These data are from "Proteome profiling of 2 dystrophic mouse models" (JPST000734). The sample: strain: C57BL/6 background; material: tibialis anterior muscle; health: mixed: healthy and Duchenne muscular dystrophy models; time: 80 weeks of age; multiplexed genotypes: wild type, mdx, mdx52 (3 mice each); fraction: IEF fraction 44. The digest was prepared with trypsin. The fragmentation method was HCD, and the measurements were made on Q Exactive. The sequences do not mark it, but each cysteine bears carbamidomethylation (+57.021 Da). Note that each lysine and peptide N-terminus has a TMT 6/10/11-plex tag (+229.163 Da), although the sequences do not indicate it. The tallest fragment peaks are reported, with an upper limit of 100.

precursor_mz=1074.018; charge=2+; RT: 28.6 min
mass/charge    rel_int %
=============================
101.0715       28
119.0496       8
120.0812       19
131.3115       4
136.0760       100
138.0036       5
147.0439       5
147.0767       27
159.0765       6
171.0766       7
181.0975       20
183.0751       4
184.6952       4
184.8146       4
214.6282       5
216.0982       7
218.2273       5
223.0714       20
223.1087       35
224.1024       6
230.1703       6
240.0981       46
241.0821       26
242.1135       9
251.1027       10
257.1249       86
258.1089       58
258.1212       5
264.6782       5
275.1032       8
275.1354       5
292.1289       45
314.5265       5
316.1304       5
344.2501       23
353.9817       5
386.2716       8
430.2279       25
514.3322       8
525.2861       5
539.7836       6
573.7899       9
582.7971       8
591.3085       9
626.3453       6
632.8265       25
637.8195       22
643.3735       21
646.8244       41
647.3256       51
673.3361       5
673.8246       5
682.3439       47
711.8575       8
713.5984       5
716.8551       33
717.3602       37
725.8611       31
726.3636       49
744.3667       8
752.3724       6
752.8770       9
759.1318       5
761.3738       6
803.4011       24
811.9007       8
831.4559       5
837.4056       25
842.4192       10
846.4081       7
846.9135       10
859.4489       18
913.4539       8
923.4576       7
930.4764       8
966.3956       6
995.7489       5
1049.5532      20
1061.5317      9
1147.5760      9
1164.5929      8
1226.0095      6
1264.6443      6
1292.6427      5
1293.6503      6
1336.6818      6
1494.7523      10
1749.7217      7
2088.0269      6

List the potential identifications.
RQESEAFSQASATSYQQ
Assignment confidence: 99%

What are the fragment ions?
101.07: imm(Q), 120.08: imm(F), 136.08: imm(Y), 147.08: y1, 159.08: internal-AS, 216.10: internal-SQ, 223.11: internal-SY-CO, 230.17: intact tag, 251.10: internal-SY, 257.12: y2-H2O, 258.11: y2-NH3, 275.14: y2, 292.13: internal-YQ, 386.27: b1, 514.33: b2, 573.79: b8-H2O(2+), 582.80: b8(2+), 626.35: b3-NH3, 637.82: b9-H2O(2+), 643.37: b3, 646.82: b9(2+), 647.33: b9(2+) isotope, 673.34: b10-H2O(2+), 673.82: b10-NH3(2+), 682.34: b10(2+), 716.86: b11-H2O(2+), 717.36: b11-H2O(2+) isotope, 725.86: b11(2+), 726.36: b11(2+) isotope, 752.37: b12-H2O(2+), 752.88: b12-H2O(2+) isotope, 761.37: b12(2+), 811.90: b13(2+), 831.46: a5, 842.42: b5-NH3, 846.41: b14-H2O(2+), 846.91: b14-NH3(2+), 859.45: b5, 913.45: b6-NH3, 930.48: b6, 1164.59: b8, 1264.64: a9, 1292.64: b9, 1293.65: b9 isotope

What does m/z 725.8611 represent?
m/z 725.8611 corresponds to b11(2+), i.e. the first 11 residues (RQESEAFSQAS), charge 2+.

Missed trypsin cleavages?
Count: 1. Location: after R1.

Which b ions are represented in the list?
b1, b2, b3, b5, b6, b8, b9, b10, b11, b12 and b13.